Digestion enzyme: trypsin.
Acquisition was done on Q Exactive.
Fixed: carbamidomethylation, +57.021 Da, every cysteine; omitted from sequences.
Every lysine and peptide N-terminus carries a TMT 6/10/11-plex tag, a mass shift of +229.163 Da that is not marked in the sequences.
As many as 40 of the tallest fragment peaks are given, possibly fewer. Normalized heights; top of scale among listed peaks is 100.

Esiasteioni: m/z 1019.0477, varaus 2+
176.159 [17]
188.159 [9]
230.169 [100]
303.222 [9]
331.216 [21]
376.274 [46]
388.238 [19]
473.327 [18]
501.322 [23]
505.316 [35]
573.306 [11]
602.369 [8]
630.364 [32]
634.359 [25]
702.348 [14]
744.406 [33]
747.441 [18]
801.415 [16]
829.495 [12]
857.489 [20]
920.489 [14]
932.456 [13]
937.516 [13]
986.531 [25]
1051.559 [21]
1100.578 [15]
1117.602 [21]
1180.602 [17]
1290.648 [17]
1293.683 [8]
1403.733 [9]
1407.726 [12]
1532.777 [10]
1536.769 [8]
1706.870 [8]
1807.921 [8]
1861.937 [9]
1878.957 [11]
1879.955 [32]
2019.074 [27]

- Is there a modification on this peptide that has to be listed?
  Yes, namely oxidation to kynurenine on W9.

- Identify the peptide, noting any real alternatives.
  * TGLENLENW(kyn)LEEK | 90%

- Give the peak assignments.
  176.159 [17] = unassigned
188.159 [9] = unassigned
230.169 [100] = intact tag
303.222 [9] = a1
331.216 [21] = b1
376.274 [46] = y1
388.238 [19] = b2
473.327 [18] = a3
501.322 [23] = b3
505.316 [35] = y2
573.306 [11] = unassigned
602.369 [8] = a4
630.364 [32] = b4
634.359 [25] = y3
702.348 [14] = unassigned
744.406 [33] = b5
747.441 [18] = y4
801.415 [16] = unassigned
829.495 [12] = a6
857.489 [20] = b6
920.489 [14] = y5-NH3
932.456 [13] = unassigned
937.516 [13] = y5
986.531 [25] = b7
1051.559 [21] = y6
1100.578 [15] = b8
1117.602 [21] = unassigned
1180.602 [17] = y7
1290.648 [17] = b9
1293.683 [8] = y8
1403.733 [9] = b10
1407.726 [12] = y9
1532.777 [10] = b11
1536.769 [8] = y10
1706.870 [8] = y12
1807.921 [8] = unassigned
1861.937 [9] = unassigned
1878.957 [11] = unassigned
1879.955 [32] = unassigned
2019.074 [27] = unassigned

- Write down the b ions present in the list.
  b1, b2, b3, b4, b5, b6, b7, b8, b9, b10 and b11.

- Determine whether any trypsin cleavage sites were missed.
  There are none.